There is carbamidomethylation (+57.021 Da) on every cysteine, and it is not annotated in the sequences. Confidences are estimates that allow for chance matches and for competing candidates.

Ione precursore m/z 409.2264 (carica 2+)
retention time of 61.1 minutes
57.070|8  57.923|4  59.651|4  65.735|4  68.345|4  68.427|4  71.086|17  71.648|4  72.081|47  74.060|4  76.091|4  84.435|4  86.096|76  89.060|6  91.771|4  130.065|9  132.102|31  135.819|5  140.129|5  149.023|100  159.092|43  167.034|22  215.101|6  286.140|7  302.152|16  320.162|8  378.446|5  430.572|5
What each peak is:
ion	m/z
y1 +L	132.102
b2 +VD	215.101
b3 +A	286.140
immonium V	72.081
immonium T	74.060
immonium L/I	86.096
immonium W	159.092
First choice: VDAITWL - 0.75
Measured neutral mass: 816.438 Da

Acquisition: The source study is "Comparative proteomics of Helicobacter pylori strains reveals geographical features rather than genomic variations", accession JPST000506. Sample details: organism: Helicobacter pylori. Digestion was done with trypsin.